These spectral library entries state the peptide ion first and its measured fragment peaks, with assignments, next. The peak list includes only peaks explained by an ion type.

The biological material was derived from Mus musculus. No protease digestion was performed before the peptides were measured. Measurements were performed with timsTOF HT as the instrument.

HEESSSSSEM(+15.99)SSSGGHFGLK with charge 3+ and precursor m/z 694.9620
260.199 355 y2+
378.139 526 b3-H2O+
392.708 258 y8-H2O++
401.717 323 y8++
407.156 406 b8-H2O++
464.286 547 y4+
471.676 281 b9-H2O++
480.678 305 b9++
488.744 533 y10++
552.202 293 b5-H2O+
553.749 261 y11-NH3++
554.195 646 b10++
562.265 639 y11++
570.213 510 b5+
617.777 247 y12-H2O++
626.782 475 y12++
657.251 258 b6+
658.369 344 y6+
673.624 531 prec-CH4SO+++
688.957 731 prec-H2O+++
715.392 978 y7+
726.267 616 b7-H2O+
744.280 635 b7+
802.424 496 y8+
813.299 295 b8-H2O+
831.311 821 b8+
883.832 279 b17++
889.451 999 y9+
960.347 877 b9+
976.489 794 y10+
Estimated confidence: 99%